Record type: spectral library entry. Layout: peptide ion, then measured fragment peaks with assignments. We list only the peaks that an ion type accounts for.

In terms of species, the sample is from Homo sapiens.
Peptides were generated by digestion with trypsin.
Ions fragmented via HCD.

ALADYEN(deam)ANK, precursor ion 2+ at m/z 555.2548
129.102 22 y1-H2O
130.086 3 y1-NH3
136.075 10 immonium Y
147.112 7 y1
157.133 100 a2
159.076 2 int. AD-CO
185.127 49 b2
187.070 3 int. AD
244.127 3 y2-NH3
256.164 3 b3
261.154 11 y2
293.112 2 int. YE
300.156 2 int. LAD
315.164 2 y3-NH3
332.190 30 y3
350.133 2 int. ADY
371.191 2 b4
447.218 30 y4
479.175 2 int. ADYE
558.247 4 y5-H2O
576.261 10 y5
739.322 26 y6
854.351 23 y7
907.373 4 y8-H2O
925.384 41 y8
Confidence: very high, 99%

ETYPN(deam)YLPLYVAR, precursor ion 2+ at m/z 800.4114
102.056 8 a1
136.076 100 immonium Y
175.120 29 y1
213.088 44 b2-H2O
231.097 14 b2
246.157 8 y2
376.152 37 b3-H2O
489.234 12 int. PN(deam)YL
603.832 93 y10(2+)
718.430 79 y6
831.515 29 y7
994.575 25 y8
1109.610 29 y9
1206.658 40 y10
Confidence: very high, 99%